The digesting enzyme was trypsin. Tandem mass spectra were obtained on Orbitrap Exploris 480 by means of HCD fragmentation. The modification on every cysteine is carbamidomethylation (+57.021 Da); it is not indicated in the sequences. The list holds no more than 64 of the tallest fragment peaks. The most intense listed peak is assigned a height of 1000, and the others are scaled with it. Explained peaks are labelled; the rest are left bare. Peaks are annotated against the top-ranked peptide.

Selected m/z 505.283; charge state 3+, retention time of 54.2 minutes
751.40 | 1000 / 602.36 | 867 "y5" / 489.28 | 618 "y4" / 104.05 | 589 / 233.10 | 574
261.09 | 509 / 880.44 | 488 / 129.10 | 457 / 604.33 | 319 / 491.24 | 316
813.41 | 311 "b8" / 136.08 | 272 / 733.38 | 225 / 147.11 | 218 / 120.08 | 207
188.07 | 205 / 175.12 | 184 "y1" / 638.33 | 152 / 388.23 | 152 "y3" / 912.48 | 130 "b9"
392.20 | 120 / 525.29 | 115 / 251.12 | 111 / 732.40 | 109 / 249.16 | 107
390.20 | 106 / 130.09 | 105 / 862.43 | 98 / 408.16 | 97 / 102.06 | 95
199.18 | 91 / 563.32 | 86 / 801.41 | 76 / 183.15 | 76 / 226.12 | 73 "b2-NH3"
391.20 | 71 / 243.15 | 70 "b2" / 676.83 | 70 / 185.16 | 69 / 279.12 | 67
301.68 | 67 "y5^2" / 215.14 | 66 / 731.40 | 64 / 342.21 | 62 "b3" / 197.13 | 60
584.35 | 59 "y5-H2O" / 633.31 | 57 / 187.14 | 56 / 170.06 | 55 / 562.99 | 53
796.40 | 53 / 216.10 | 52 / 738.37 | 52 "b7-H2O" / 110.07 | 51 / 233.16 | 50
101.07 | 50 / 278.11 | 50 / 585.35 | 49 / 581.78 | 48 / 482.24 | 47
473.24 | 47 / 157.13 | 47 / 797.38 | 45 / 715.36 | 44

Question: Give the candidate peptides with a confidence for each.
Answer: {"NKVLADDGVLTNVR": "very high, 98%"}
Looks chimeric with: MEFLTNEK, 2+, precursor 506.24. Ions: y1 (147.11); b2 (261.09); y3 (390.20); b3 (408.16); y4 (491.24); y5 (604.33); y6 (751.40); y7 (880.44)